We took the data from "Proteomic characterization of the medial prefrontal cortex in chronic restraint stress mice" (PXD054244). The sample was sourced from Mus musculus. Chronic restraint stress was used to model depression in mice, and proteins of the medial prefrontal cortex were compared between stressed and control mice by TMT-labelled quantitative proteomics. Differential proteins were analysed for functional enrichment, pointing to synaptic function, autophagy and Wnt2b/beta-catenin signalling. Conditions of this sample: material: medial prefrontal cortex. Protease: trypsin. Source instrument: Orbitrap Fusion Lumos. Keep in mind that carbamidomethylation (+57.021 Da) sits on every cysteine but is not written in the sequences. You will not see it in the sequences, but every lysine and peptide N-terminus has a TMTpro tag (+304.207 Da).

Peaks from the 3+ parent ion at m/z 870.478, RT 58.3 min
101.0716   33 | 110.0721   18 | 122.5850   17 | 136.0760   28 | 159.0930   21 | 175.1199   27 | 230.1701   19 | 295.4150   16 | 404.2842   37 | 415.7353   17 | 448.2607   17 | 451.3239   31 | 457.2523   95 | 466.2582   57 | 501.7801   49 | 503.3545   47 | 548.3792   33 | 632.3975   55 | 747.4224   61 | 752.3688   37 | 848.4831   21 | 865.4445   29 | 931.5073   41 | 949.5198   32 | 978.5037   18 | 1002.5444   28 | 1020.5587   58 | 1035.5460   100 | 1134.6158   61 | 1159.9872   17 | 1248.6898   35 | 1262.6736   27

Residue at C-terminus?
R, arginine.

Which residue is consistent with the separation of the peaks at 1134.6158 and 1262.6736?
A difference of 128.0578 is observed; it matches glutamine (Q), residue mass 128.0586.

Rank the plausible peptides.
VVEDTTAIDVQVGLLYEEGVR
Reliability: 0.99

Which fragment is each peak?
y9 (1035.5460), y10 (1134.6158), b4 (747.4224), b7 (1020.5587), b3 (632.3975), b2 (503.3545), b6-H2O (931.5073), b1 (404.2842), y6 (752.3688), Imm-Q (101.0716), b6 (949.5198), y7 (865.4445), b7-H2O (1002.5444), Imm-Y (136.0760), y1 (175.1199), y11 (1262.6736)

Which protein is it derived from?
Vacuolar protein sorting-associated protein 51 homolog (Vps51, Q3UVL4), residues 616 to 636.

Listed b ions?
b1, b2, b3, b4, b6 and b7.

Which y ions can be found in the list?
y1, y6, y7, y9, y10 and y11.

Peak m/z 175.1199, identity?
m/z 175.1199 is assigned as y1, that is, the last residue (R), charge 1+.